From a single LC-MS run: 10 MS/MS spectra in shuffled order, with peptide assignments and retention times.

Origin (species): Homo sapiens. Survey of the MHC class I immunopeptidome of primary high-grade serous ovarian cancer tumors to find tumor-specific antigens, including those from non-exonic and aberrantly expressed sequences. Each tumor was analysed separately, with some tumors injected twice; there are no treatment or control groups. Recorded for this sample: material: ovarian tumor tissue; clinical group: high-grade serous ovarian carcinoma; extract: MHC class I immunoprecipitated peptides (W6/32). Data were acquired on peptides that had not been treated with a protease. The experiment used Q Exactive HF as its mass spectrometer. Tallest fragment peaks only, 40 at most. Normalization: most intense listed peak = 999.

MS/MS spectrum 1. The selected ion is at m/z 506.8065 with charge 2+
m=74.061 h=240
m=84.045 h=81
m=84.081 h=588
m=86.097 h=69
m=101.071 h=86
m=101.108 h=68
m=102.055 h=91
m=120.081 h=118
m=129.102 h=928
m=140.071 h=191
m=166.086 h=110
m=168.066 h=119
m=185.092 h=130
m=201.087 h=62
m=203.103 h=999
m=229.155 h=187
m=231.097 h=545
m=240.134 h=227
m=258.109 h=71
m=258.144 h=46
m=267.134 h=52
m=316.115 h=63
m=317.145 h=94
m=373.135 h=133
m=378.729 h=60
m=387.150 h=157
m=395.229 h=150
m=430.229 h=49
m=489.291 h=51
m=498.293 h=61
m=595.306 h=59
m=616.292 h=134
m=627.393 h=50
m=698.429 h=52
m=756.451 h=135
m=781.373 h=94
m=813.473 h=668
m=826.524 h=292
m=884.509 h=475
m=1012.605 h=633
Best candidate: KAGPGLKRW
Match confidence: 99%
Fragment matches: 813.473 (y7), 1012.605 (parent), 84.081 (immonium K-NH3), 884.509 (y8), 240.134 (b3-NH3), 756.451 (y6), 86.097 (immonium L/I), 101.108 (a1), 498.293 (parent-NH3++), 378.729 (y6++), 489.291 (y3)
Elution time: 24.0 minutes

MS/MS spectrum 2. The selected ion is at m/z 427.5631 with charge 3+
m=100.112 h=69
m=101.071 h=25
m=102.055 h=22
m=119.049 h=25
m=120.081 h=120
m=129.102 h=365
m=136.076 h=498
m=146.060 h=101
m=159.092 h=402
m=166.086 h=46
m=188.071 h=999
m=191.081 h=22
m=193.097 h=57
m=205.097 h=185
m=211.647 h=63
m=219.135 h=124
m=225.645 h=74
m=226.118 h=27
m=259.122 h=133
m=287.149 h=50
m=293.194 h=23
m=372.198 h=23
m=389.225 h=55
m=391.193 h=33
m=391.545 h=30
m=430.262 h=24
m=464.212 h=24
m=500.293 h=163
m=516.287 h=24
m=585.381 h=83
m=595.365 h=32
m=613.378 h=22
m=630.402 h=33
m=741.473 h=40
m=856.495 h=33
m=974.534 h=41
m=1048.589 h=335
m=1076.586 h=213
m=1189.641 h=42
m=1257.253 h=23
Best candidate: RTNKIKDGYW
Match confidence: 99%
Fragment matches: 136.076 (immonium Y), 159.092 (immonium W), 1048.589 (a9), 1076.586 (b9), 205.097 (y1), 500.293 (b4), 585.381 (a5), 741.473 (b6), 391.193 (y6++), 856.495 (b7), 595.365 (b5-H2O), 464.212 (KDGY internal), 372.198 (b3), 613.378 (b5)
Elution time: 28.8 minutes

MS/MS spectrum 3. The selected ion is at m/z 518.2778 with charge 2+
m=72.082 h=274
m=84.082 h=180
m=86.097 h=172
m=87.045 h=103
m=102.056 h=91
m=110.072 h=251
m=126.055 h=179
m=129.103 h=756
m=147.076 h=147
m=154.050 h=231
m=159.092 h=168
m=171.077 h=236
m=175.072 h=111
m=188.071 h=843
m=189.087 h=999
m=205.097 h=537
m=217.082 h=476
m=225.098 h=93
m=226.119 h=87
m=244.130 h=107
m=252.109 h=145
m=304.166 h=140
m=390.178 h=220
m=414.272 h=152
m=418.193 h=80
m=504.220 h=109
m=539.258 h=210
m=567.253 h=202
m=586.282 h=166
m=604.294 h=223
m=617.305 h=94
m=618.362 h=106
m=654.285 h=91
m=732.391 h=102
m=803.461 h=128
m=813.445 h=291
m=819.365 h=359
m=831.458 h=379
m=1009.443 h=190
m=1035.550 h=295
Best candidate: SSDKSVKVW
Match confidence: 99%
Fragment matches: 205.097 (y1), 831.458 (b8), 1035.550 (parent), 813.445 (b8-H2O), 72.082 (immonium V), 604.294 (b6), 84.082 (immonium K-NH3), 159.092 (immonium W), 586.282 (b6-H2O), 414.272 (SVKV internal), 147.076 (a2), 304.166 (y2), 803.461 (a8), 175.072 (b2), 618.362 (y5), 732.391 (b7), 418.193 (b4)
Probable second peptide in the scan: SESDLNHSF (2+), giving 217.082 (b2), 390.178 (y3), 504.220 (y4), 617.305 (y5), 819.365 (y7)
Elution time: 29.6 minutes

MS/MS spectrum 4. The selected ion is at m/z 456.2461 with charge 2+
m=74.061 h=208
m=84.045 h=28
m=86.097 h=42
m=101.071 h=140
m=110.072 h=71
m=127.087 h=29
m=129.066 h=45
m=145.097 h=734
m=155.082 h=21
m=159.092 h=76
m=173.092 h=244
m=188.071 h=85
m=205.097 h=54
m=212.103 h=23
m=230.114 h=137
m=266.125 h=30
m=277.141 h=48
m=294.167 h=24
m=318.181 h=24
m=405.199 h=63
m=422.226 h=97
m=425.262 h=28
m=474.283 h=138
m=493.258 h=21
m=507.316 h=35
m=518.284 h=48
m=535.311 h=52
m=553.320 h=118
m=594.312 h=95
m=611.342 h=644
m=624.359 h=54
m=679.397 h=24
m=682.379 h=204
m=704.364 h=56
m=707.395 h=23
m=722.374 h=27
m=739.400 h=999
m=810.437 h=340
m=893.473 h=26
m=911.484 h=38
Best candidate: TAGAHRLW
Match confidence: 99%
Fragment matches: 739.400 (y6), 145.097 (a2), 611.342 (y4), 810.437 (y7), 173.092 (b2), 74.061 (a1), 682.379 (y5), 101.071 (AG-CO internal), 474.283 (y3), 230.114 (b3), 422.226 (GAHR internal), 594.312 (b6), 159.092 (immonium W), 110.072 (immonium H), 205.097 (y1), 129.066 (AG internal), 86.097 (immonium L/I), 911.484 (parent), 266.125 (GAH internal), 722.374 (y6-NH3), 318.181 (y2), 294.167 (HR internal), 679.397 (a7), 212.103 (b3-H2O), 707.395 (b7), 155.082 (b2-H2O)
Elution time: 35.6 minutes

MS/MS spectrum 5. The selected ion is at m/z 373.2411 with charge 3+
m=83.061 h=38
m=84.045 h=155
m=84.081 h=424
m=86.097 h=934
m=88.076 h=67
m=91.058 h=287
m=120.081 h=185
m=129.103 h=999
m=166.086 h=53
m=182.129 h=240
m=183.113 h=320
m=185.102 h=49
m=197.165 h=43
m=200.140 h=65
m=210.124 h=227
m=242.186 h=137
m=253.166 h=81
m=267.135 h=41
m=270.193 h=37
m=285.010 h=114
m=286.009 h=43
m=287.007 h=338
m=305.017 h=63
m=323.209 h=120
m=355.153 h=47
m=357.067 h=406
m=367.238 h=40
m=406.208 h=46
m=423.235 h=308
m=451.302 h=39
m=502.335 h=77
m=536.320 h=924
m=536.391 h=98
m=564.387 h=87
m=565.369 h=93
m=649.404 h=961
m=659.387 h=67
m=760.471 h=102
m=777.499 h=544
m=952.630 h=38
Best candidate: QVLKLLRTF
Match confidence: 99%
Fragment matches: 649.404 (y5), 86.097 (immonium L/I), 536.320 (y4), 777.499 (y6), 84.081 (immonium K-NH3), 423.235 (y3), 210.124 (b2-H2O), 120.081 (immonium F), 84.045 (immonium Q-NH3), 242.186 (LK internal), 323.209 (b3-H2O), 760.471 (y6-NH3), 565.369 (b5-NH3), 564.387 (b5-H2O), 200.140 (a2), 166.086 (y1), 406.208 (y3-NH3), 267.135 (y2), 367.238 (parent-H2O+++), 451.302 (b4-H2O), 952.630 (b8), 270.193 (LR internal)
Elution time: 50.7 minutes

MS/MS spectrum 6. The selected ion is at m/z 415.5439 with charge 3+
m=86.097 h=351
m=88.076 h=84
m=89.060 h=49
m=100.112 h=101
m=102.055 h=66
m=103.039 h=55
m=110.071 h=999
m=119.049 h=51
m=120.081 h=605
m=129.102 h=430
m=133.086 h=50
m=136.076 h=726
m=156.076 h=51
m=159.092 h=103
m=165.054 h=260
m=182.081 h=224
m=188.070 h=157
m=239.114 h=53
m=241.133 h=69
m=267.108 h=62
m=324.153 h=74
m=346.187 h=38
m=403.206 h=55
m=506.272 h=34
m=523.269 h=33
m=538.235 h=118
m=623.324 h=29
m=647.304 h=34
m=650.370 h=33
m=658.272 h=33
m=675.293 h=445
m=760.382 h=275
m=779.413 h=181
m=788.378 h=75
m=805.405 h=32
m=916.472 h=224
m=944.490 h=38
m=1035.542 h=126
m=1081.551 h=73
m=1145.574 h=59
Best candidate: HEDRHIKFY
Match confidence: 99%
Fragment matches: 110.071 (immonium H), 136.076 (immonium Y), 120.081 (immonium F), 675.293 (b5), 86.097 (immonium L/I), 760.382 (a6), 182.081 (y1), 916.472 (b7), 538.235 (b4), 788.378 (b6), 102.055 (immonium E), 267.108 (b2), 239.114 (a2), 647.304 (a5), 658.272 (b5-NH3), 523.269 (b8-H2O++)
Elution time: 25.8 minutes

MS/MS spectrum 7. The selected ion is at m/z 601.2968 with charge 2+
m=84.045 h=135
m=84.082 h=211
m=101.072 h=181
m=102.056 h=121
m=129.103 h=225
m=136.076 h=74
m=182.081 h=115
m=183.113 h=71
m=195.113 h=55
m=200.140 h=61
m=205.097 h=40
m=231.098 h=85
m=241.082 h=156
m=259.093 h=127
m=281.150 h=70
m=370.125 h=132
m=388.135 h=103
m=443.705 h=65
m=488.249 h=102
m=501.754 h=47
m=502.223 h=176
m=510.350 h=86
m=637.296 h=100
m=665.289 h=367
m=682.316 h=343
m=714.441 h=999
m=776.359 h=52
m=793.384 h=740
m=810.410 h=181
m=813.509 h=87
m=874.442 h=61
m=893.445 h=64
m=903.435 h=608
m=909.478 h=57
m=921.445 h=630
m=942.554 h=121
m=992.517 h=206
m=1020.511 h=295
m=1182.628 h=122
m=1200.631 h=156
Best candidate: RESEYKQVY
Match confidence: 99%
Fragment matches: 793.384 (b6), 921.445 (b7), 903.435 (b7-H2O), 665.289 (b5), 1020.511 (b8), 84.082 (immonium K-NH3), 992.517 (a8), 101.072 (immonium Q), 502.223 (b4), 84.045 (immonium E-H2O), 102.056 (immonium E), 182.081 (y1), 637.296 (a5), 136.076 (immonium Y), 281.150 (y2), 893.445 (a7), 776.359 (b6-NH3), 501.754 (b8-H2O++)
Probable second peptide in the scan: EEEVPKRKW (2+), giving 205.097 (y1), 259.093 (b2), 388.135 (b3), 714.441 (y5), 813.509 (y6), 942.554 (y7)
Elution time: 21.1 minutes

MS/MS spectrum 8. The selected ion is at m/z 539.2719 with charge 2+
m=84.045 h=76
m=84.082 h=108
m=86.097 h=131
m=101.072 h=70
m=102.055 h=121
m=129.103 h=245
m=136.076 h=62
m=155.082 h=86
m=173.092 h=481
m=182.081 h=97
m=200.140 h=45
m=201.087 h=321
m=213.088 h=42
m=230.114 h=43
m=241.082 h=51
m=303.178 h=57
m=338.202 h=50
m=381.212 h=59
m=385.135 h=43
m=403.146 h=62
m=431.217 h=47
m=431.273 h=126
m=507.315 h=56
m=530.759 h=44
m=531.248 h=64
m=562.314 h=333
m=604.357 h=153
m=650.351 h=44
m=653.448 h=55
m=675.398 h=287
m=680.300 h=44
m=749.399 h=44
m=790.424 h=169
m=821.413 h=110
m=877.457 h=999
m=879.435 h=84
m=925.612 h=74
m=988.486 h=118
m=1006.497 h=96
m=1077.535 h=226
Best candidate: AESDIMKRQ
Match confidence: 99%
Fragment matches: 877.457 (y7), 173.092 (a2), 562.314 (y4), 201.087 (b2), 675.398 (y5), 1077.535 (parent), 790.424 (y6), 86.097 (immonium L/I), 431.273 (y3), 102.055 (immonium E), 988.486 (y8-H2O), 84.082 (immonium K-NH3), 1006.497 (y8), 84.045 (immonium E-H2O), 101.072 (immonium Q), 403.146 (b4), 303.178 (y2), 338.202 (y5++), 530.759 (parent-NH3++), 385.135 (b4-H2O)
Elution time: 17.2 minutes

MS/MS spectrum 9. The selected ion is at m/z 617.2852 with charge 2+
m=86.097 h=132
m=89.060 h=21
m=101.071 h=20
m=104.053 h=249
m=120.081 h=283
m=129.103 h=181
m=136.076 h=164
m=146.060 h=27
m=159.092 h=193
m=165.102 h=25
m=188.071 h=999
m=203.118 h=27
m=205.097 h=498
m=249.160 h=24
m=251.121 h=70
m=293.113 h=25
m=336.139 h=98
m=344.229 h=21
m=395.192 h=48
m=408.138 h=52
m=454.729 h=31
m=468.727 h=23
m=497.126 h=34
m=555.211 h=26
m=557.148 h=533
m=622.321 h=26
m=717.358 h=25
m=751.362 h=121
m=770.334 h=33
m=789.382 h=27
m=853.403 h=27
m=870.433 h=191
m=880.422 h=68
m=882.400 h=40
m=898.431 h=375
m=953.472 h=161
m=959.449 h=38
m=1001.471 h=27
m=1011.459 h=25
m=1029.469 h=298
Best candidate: KSKDYEFMW
Match confidence: 99%
Fragment matches: 205.097 (y1), 898.431 (b7), 1029.469 (b8), 120.081 (immonium F), 104.053 (immonium M), 159.092 (immonium W), 870.433 (a7), 136.076 (immonium Y), 751.362 (b6), 336.139 (y2), 880.422 (b7-H2O), 408.138 (DYE internal), 1001.471 (a8), 555.211 (DYEF internal), 622.321 (b5), 1011.459 (b8-H2O), 293.113 (YE internal), 344.229 (b3)
Elution time: 51.1 minutes

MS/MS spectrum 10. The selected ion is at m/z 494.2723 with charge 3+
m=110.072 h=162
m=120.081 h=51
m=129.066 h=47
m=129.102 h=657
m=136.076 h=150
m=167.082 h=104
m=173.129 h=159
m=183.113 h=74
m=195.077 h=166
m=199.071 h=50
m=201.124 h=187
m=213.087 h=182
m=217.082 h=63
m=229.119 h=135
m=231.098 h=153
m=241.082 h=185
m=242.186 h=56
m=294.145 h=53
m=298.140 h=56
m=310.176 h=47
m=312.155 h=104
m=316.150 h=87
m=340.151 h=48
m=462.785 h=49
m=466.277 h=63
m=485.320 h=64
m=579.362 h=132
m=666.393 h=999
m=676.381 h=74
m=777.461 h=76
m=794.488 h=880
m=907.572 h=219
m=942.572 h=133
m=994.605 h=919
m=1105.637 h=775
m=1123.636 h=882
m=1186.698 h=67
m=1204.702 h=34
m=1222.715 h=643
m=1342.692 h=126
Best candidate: EEVESLKSIRKY
Match confidence: 99%
Fragment matches: 666.393 (y5), 994.605 (y8), 794.488 (y6), 1105.637 (y9-H2O), 1222.715 (y10), 907.572 (y7), 201.124 (SL internal), 241.082 (b2-H2O), 173.129 (SL-CO internal), 231.098 (a2), 136.076 (immonium Y), 229.119 (EV internal), 579.362 (y4), 316.150 (VES internal), 777.461 (y6-NH3), 183.113 (SL-H2O internal), 676.381 (y11++), 485.320 (KSIR internal), 217.082 (ES internal), 466.277 (y3), 298.140 (VES-H2O internal), 242.186 (LK internal), 199.071 (ES-H2O internal), 340.151 (b3-H2O), 310.176 (y2), 1204.702 (y10-H2O)
Elution time: 29.6 minutes